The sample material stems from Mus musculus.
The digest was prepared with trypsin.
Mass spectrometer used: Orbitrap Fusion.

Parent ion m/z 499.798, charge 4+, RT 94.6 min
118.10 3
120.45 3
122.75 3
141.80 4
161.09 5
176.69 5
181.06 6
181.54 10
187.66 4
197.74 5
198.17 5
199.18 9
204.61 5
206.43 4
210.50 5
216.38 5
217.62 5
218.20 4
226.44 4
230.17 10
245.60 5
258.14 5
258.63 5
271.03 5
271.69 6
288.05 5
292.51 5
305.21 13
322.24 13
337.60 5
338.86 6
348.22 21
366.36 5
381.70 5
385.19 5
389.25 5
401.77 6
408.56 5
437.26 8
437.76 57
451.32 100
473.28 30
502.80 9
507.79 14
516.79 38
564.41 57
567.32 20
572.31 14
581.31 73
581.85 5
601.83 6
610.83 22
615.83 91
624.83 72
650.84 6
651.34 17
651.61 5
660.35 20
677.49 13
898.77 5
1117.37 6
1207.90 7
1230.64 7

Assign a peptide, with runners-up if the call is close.
[TMTpro]-RAVAGDASESALLK[TMTpro]
Posterior probability: 0.99

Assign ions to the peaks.
tag ion: 305.21
b6++: 437.76
y1+: 451.32
b7++: 473.28
b8-H2O++: 507.79
b8++: 516.79
y2+: 564.41
b9-H2O++: 572.31
b9++: 581.31
b10-H2O++: 615.83
b10++: 624.83
b11-H2O++: 651.34
b11++: 660.35
y3+: 677.49
b10-H2O+: 1230.64

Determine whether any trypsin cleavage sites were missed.
The enzyme failed to cut after R1, giving a count of 1.

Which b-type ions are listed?
b6, b7, b8, b9, b10 and b11.